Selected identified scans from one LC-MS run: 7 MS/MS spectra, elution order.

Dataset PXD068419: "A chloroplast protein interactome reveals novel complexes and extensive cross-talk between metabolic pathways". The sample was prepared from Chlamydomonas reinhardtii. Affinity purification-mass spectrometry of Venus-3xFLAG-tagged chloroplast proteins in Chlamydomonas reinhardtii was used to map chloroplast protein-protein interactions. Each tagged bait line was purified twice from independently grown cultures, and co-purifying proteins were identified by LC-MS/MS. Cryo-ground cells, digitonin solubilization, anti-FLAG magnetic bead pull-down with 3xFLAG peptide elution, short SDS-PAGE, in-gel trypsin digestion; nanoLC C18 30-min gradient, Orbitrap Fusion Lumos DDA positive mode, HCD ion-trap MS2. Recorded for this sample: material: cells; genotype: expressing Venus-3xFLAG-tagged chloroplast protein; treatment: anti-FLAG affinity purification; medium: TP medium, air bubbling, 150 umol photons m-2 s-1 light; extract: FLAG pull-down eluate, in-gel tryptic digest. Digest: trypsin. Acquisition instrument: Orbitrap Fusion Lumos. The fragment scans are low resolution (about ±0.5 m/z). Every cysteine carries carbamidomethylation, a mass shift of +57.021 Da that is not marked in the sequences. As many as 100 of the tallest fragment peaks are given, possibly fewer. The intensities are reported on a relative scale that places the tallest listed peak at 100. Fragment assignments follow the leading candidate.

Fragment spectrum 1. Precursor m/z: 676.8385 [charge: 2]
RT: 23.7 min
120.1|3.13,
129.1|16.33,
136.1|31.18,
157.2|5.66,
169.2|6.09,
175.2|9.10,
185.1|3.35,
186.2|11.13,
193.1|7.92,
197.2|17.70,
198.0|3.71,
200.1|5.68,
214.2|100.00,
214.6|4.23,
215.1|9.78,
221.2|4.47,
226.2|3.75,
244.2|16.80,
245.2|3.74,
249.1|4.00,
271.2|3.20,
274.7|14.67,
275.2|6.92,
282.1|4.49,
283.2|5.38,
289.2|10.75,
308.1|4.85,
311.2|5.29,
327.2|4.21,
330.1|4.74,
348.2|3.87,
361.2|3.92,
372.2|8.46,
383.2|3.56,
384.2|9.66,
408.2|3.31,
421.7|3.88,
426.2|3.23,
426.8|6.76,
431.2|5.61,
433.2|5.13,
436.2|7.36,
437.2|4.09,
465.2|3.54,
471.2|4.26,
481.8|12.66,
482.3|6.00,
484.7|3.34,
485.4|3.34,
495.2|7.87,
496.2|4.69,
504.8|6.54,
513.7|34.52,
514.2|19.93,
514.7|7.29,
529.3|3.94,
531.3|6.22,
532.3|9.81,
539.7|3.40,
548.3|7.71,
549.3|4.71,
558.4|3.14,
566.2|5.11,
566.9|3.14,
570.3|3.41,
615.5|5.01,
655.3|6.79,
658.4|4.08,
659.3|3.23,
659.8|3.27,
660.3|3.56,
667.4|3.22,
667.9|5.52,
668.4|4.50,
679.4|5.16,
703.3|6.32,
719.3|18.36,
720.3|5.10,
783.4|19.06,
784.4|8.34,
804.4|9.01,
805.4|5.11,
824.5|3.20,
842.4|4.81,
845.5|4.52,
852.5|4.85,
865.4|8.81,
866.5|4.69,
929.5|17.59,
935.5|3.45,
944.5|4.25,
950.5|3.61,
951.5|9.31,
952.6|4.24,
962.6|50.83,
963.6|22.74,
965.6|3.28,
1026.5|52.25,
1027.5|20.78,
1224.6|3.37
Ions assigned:
244.2	y2
372.2	y3
532.3	y4
679.4	y5
842.4	y6
929.5	y7
1026.5	y8
513.7	y8^2
214.2	b2
327.2	b3
129.1	y1-H2O
226.2	y2-H2O
197.2	b2-NH3
804.4	b7-NH3
186.2	a2
136.1	imm. Y
805.4	b7-NH3 13C
1027.5	y8 13C
Proposed peptides:
1. VNIPSYM[+15.9949]CKPK (confidence 0.99)
Elemental formula: C59H97N15O17S2
Bonds covered: 8 of 10
Stretches of unproven order: V1-N2, P10-K11

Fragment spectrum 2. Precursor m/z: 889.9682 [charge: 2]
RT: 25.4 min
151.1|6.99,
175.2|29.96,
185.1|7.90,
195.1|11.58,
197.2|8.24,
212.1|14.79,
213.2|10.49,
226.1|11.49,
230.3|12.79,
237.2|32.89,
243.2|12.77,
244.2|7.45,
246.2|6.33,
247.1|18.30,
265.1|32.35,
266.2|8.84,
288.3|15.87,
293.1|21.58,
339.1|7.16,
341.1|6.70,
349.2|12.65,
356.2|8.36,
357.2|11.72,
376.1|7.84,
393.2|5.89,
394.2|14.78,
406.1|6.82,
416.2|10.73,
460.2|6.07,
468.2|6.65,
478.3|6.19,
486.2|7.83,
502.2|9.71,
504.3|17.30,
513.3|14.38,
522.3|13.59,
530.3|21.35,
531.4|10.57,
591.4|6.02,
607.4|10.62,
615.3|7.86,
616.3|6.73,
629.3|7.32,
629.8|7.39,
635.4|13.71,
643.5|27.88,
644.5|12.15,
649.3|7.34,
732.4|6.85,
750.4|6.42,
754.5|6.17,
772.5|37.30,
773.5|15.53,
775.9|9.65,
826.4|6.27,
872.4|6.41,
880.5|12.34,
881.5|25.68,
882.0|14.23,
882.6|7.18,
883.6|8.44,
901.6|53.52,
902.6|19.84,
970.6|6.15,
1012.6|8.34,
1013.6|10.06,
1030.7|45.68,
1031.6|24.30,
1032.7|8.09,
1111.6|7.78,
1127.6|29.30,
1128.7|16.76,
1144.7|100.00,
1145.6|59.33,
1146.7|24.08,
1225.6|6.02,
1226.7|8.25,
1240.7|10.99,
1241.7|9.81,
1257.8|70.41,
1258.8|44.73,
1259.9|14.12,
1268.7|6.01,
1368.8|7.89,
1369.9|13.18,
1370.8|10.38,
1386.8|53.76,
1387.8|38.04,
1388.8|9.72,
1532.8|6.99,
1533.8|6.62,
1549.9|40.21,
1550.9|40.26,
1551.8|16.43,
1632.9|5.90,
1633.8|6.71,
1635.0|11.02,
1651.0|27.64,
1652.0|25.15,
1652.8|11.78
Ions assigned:
175.2	y1
288.3	y2
530.3	y4
643.5	y5
772.5	y6
901.6	y7
1030.7	y8
1144.7	y9
1257.8	y10
1386.8	y11
1549.9	y12
1651.0	y13
230.3	b2
393.2	b3
522.3	b4
635.4	b5
513.3	y4-NH3
754.5	y6-H2O
883.6	y7-H2O
1012.6	y8-H2O
1368.8	y11-H2O
1532.8	y12-NH3
1632.9	y13-H2O
1633.8	y13-NH3
212.1	b2-H2O
376.1	b3-NH3
504.3	b4-H2O
732.4	b6-NH3
607.4	a5
644.5	y5 13C
773.5	y6 13C
902.6	y7 13C
1031.6	y8 13C
1145.6	y9 13C
1258.8	y10 13C
1387.8	y11 13C
1533.8	y12-NH3 13C
1550.9	y12 13C
1652.0	y13 13C
Proposed peptides:
1. KTYELNEEEINKLR (confidence 0.99)
Elemental formula: C77H127N21O27
Bonds covered: 12 of 13
Stretches of unproven order: N11-K12

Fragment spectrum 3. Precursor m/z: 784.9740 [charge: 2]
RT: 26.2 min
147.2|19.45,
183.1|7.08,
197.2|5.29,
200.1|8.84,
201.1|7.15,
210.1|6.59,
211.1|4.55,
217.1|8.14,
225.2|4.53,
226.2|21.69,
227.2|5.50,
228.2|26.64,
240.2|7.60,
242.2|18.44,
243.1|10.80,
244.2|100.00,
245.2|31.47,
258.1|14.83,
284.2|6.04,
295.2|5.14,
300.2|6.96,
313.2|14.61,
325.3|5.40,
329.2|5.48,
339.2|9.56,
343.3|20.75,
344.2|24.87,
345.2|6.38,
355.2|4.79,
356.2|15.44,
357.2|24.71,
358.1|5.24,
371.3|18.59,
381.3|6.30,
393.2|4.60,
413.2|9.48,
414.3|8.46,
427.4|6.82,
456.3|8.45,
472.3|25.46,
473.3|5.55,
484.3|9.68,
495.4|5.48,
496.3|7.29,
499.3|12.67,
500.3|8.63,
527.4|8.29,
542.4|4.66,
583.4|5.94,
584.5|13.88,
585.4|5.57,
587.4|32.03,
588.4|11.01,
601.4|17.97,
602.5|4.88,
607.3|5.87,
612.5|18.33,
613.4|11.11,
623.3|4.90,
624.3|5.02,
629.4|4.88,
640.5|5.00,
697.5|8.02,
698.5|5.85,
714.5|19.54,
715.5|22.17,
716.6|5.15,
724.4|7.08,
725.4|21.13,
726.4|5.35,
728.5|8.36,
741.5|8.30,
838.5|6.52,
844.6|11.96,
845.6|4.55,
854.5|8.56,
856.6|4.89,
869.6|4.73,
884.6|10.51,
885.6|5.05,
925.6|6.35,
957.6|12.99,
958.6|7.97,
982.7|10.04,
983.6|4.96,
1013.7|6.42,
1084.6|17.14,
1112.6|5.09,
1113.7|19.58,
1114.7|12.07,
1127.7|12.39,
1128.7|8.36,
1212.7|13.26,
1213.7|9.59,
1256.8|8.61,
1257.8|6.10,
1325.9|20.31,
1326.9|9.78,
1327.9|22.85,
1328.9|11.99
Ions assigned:
147.2	y1
244.2	y2
343.3	y3
587.4	y5
715.5	y6
844.6	y7
957.6	y8
1127.7	y10
1256.8	y11
1327.9	y12
728.5	y13^2
242.2	b2
313.2	b3
499.3	b5
612.5	b6
725.4	b7
854.5	b8
982.7	b9
1325.9	b12
226.2	y2-H2O
325.3	y3-H2O
472.3	y4-H2O
225.2	b2-NH3
295.2	b3-H2O
584.5	a6
697.5	y6-H2O or a7
588.4	y5 13C
716.6	y6 13C
726.4	b7 13C
845.6	y7 13C
958.6	y8 13C
983.6	b9 13C
1128.7	y10 13C
1257.8	y11 13C
1326.9	b12 13C
1328.9	y12 13C
Proposed peptides:
1. IKAEGLIEKPFVPK (confidence 0.99)
Elemental formula: C75H125N17O19
Bonds covered: 12 of 13
Stretches of unproven order: P10-F11

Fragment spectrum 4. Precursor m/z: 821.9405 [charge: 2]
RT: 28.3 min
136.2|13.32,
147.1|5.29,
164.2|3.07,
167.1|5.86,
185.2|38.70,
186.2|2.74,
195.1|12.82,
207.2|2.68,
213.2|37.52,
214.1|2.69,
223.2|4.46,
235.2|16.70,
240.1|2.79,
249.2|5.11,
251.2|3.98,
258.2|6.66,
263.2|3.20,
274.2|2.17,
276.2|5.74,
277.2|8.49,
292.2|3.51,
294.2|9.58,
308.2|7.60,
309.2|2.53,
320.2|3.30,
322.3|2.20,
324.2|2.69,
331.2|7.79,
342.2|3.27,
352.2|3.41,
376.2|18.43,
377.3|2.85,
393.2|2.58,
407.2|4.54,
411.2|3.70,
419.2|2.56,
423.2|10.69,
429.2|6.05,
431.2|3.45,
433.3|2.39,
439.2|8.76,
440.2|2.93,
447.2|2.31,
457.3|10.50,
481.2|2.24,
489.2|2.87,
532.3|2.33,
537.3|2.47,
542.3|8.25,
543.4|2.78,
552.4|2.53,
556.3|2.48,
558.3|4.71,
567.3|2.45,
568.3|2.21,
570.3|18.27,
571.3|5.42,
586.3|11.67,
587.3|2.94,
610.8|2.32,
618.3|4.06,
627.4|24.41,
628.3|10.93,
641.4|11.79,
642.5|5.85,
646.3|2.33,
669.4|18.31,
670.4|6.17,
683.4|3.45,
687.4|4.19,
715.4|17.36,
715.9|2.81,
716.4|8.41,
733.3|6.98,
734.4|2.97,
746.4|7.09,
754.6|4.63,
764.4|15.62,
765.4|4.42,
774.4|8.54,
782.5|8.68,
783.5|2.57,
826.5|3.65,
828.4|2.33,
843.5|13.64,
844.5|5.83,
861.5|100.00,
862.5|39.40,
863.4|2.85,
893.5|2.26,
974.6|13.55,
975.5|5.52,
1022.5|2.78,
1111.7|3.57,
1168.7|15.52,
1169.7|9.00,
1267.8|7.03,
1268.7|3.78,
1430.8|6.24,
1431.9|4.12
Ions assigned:
147.1	y1
276.2	y2
423.2	y3
570.3	y4
627.4	y5
764.4	y6
861.5	y7
974.6	y8
1111.7	y9
556.3	y9^2
1168.7	y10
1267.8	y11
1430.8	y12
715.9	y12^2
213.2	b2
376.2	b3
532.3	b5
669.4	b6
782.5	b7
258.2	y2-H2O
552.4	y4-H2O
746.4	y6-H2O
843.5	y7-H2O
195.1	b2-H2O
457.3	b4-H2O
185.2	a2
447.2	a4
641.4	a6
136.2	imm. Y
377.3	b3 13C
571.3	y4 13C
628.3	y5 13C
670.4	b6 13C
765.4	y6 13C
783.5	b7 13C
862.5	y7 13C
975.5	y8 13C
1169.7	y10 13C
1268.7	y11 13C
1431.9	y12 13C
Proposed peptides:
1. VIYVGHIPHGFFEK (confidence 0.99)
Elemental formula: C81H115N19O18
Bonds covered: 12 of 13
Stretches of unproven order: V1-I2

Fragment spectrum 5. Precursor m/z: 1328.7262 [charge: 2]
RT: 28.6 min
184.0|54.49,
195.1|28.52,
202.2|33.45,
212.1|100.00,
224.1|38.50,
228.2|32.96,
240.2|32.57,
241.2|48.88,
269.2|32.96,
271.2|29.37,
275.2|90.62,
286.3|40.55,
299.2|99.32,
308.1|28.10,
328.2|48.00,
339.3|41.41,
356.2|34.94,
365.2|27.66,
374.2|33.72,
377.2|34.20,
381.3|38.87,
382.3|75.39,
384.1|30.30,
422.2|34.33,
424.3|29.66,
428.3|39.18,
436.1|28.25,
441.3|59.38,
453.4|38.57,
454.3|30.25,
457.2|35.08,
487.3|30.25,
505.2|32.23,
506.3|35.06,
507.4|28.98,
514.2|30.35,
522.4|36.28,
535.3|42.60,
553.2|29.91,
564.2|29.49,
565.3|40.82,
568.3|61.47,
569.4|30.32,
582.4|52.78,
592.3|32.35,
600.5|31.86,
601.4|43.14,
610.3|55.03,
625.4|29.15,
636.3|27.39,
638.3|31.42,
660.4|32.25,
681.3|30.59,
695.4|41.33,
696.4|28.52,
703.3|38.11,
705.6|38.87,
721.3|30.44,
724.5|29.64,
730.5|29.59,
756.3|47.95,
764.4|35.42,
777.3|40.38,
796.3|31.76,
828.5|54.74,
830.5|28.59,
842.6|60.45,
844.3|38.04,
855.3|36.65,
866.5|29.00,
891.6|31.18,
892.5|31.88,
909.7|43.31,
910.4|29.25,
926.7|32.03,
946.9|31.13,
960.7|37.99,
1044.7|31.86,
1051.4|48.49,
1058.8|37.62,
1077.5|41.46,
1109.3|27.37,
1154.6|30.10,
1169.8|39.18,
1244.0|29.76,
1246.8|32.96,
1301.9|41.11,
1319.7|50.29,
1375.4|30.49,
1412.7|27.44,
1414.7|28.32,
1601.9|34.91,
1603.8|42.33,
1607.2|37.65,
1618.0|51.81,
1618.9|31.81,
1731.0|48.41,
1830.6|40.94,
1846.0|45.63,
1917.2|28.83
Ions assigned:
275.2	y2
374.2	y3
487.3	y4
600.5	y5
842.6	y7
1169.8	y10
1618.0	y14
1731.0	y15
1846.0	y16
1917.2	y17
1244.0	y23^2
382.3	b4
1601.9	b16
582.4	y5-H2O
365.2	b4-NH3
553.2	b6-NH3
610.3	b7-NH3
240.2	a3
1319.7	parent-H2O^2
1618.9	y14 13C
Proposed peptides:
1. LGPNSTGIADLGNNYNNVNKLIVKK (confidence 0.99)
Elemental formula: C116H194N34O37
Bonds covered: 13 of 24
Stretches of unproven order: L1-G2, P3-N4, S5-I8, G12-Y15, N17-V18, N19-K20

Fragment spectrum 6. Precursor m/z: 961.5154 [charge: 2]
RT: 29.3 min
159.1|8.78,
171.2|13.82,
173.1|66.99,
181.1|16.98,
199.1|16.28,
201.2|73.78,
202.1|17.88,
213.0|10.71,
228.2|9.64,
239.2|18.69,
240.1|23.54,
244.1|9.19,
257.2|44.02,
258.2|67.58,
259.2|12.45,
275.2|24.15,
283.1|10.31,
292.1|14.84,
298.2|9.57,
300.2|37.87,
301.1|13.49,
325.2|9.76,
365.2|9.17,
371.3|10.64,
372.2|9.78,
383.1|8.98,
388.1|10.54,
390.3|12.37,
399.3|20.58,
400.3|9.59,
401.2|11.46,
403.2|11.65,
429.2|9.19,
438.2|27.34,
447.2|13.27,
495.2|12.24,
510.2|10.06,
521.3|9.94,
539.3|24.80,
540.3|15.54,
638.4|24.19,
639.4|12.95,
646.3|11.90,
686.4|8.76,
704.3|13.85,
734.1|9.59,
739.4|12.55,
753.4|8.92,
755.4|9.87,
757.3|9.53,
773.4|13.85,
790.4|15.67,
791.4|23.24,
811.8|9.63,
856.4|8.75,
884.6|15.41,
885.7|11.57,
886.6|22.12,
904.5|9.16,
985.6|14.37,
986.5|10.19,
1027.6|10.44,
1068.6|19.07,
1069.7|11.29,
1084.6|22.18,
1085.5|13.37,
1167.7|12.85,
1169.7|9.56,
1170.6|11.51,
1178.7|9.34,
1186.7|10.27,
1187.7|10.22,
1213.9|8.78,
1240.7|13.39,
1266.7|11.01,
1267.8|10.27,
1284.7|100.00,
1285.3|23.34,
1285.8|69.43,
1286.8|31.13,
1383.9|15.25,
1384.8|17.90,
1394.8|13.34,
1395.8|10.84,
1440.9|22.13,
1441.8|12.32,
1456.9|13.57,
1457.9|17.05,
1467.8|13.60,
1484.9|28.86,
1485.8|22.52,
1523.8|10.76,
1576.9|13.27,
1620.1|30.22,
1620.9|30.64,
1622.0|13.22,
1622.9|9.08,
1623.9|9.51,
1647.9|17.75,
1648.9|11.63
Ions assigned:
275.2	y2
438.2	y3
539.3	y4
638.4	y5
753.4	y6
1394.8	y12
1523.8	y13
1622.9	y14
201.2	b2
300.2	b3
399.3	b4
884.6	b8
1068.6	b10
1169.7	b11
1284.7	b12
1383.9	b13
1484.9	b14
1647.9	b15
257.2	y2-H2O
258.2	y2-NH3
521.3	y4-H2O
510.2	b5-H2O
1266.7	b12-H2O
1467.8	b14-NH3
173.1	a2
371.3	a4
639.4	y5 13C
1069.7	b10 13C
1267.8	b12-H2O 13C
1395.8	y12 13C
1485.8	b14 13C
1623.9	y14 13C
1648.9	b15 13C
Proposed peptides:
1. TVVVEAERLATDVTYQK (confidence 0.99)
Elemental formula: C84H140N22O29
Bonds covered: 11 of 16
Stretches of unproven order: T1-V2, A6-R8, L9-A10, Q16-K17

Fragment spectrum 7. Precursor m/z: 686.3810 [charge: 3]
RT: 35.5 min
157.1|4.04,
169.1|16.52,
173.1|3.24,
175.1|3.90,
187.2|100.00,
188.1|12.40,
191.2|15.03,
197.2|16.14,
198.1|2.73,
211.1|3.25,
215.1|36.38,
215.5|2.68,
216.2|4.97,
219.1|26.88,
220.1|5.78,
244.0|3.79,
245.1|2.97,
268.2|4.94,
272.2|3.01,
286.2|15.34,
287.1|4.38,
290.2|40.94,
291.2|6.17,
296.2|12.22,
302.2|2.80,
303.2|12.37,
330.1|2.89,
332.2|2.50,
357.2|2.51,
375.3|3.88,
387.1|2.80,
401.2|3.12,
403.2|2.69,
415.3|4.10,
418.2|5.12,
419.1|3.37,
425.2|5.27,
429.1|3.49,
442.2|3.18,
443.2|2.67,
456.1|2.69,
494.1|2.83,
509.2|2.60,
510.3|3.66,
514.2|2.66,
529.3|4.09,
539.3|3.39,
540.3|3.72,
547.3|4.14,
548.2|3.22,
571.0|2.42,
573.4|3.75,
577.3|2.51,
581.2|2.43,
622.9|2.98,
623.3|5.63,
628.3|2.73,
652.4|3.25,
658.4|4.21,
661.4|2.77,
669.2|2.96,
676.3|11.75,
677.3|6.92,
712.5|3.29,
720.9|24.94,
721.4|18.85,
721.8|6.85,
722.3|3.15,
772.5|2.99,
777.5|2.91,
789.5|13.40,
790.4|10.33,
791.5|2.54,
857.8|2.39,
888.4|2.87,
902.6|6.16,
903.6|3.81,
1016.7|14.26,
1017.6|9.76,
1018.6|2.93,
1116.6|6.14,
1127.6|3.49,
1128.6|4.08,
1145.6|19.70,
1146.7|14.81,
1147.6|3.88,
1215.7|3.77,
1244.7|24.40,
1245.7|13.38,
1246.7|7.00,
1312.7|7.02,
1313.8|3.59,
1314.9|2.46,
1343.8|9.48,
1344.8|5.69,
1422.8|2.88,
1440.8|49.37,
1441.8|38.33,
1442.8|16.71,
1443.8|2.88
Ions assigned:
303.2	y2
418.2	y3
547.3	y4
676.3	y5
789.5	y6
902.6	y7
1016.7	y8
1145.6	y9
573.4	y9^2
1244.7	y10
622.9	y10^2
1343.8	y11
1440.8	y12
720.9	y12^2
777.5	y13^2
215.1	b2
286.2	b3
529.3	y4-H2O
197.2	b2-H2O
268.2	b3-H2O
415.3	b4-H2O
187.2	a2
903.6	y7 13C
1017.6	y8 13C
1146.7	y9 13C
1245.7	y10 13C
1344.8	y11 13C
1441.8	y12 13C
Proposed peptides:
1. TLAFALPVVENLLEEDRK (confidence 0.99)
Elemental formula: C93H153N23O29
Bonds covered: 14 of 17
Stretches of unproven order: T1-L2, F4-A5, R17-K18